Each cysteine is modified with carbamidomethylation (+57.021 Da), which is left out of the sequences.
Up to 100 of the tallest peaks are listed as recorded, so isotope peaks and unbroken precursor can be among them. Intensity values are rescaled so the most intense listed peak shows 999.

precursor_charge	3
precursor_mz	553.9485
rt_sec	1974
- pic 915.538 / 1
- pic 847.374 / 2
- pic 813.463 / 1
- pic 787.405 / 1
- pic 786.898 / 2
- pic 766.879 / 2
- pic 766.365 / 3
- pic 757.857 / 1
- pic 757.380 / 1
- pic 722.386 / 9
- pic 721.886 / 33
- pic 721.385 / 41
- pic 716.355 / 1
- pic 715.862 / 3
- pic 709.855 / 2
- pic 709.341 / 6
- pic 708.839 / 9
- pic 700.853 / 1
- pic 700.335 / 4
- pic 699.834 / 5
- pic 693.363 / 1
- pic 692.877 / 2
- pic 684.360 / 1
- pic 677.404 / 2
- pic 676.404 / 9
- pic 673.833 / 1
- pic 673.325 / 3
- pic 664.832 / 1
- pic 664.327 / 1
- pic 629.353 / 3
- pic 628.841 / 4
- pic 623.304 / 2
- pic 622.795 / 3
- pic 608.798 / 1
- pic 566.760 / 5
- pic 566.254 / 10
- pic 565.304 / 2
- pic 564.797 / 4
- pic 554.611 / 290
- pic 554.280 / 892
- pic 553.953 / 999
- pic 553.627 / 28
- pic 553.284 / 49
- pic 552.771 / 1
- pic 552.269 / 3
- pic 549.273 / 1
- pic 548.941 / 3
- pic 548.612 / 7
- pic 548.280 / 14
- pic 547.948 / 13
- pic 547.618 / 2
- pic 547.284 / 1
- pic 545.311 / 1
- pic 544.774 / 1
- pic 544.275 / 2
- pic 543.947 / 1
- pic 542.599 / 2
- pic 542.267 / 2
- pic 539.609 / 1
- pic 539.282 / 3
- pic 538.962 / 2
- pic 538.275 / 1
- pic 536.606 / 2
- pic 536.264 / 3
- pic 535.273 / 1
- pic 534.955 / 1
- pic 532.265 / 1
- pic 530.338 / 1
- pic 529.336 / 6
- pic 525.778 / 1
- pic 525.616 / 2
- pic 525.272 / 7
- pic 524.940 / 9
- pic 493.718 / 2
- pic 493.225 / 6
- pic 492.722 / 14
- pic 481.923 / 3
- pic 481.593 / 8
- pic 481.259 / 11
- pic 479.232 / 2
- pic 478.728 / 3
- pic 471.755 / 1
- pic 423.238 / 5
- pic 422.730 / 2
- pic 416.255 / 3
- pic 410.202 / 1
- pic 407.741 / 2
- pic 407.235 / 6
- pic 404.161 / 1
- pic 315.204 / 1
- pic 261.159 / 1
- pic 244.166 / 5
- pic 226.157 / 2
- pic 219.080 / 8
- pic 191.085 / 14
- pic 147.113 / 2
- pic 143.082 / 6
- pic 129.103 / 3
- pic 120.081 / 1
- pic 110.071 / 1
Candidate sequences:
#1 SMGQKWEHFITAPK, probability 0.99
Chemical formula: C76H114N20O20S | Calculated monoisotopic mass: 1658.8239 Da | Precursor mass error: -0.1 ppm | Bond coverage: 13 of 13 | Order not fixed by the main ion series: none
Peak labels:
147.113  y1
244.166  y2
315.204  y3
416.255  y4
529.336  y5
676.404  y6
813.463  y7
407.235  y7++
471.755  y8++
564.797  y9++
628.841  y10++
692.877  y11++
721.385  y12++
481.259  y12+++
786.898  y13++
524.940  y13+++
219.080  b2
404.161  b4
847.374  b7
492.722  b8++
566.254  b9++
622.795  b10++
673.325  b11++
708.839  b12++
757.380  b13++
129.103  y1-H2O
226.157  y2-H2O
684.360  y11-NH3++
664.327  b11-H2O++
699.834  b12-H2O++
191.085  a2
547.948  precursor-H2O+++
553.953  precursor+++
261.159  FI internal
110.071  immonium H
120.081  immonium F
481.593  y12+++ isotope
481.923  y12+++ 2nd isotope
493.225  b8++ isotope
525.272  y13+++ isotope
530.338  y5 isotope
548.280  precursor-H2O+++ isotope
548.612  precursor-H2O+++ 2nd isotope
548.941  precursor-H2O+++ 3rd isotope
565.304  y9++ isotope
566.760  b9++ isotope
664.832  b11-H2O++ isotope
677.404  y6 isotope
700.335  b12-H2O++ isotope
709.341  b12++ isotope
721.886  y12++ isotope
722.386  y12++ 2nd isotope
787.405  y13++ isotope

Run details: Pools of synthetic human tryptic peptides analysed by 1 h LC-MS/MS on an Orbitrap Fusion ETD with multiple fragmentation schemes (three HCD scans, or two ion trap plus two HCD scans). Sample conditions: run type: standard. The experiment used HCD for fragmentation. These are synthetic peptides, not a digest.